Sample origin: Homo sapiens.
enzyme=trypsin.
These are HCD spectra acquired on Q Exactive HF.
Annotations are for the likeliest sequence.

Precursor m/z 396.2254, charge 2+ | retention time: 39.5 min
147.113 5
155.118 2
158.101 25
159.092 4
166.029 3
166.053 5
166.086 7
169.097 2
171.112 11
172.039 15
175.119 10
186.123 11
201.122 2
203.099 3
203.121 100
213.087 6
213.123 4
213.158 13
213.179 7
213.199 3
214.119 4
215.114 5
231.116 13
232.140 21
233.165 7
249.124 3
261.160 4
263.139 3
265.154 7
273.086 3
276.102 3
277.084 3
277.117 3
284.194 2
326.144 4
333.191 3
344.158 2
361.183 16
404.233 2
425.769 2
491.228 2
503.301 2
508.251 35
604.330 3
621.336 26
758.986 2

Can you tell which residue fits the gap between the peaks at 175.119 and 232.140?
They sit 57.021 apart, and that matches glycine (G) (residue mass 57.021).

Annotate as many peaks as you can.
- b2, 171.11
- y1, 175.12
- y2-17, 215.11
- y2, 232.14
- b3, 284.19
- y3-17, 344.16
- y3, 361.18
- y4-17, 491.23
- y4, 508.25
- y5, 621.34

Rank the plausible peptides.
GLLFEGR, very strong, 99%

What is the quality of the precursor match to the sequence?
Theory gives m/z 396.2241; the error is then +3.2 ppm.

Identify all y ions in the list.
y1, y2, y3, y4 and y5.

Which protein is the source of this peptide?
Hexokinase-1 (HK1, P19367), residues 317 to 323.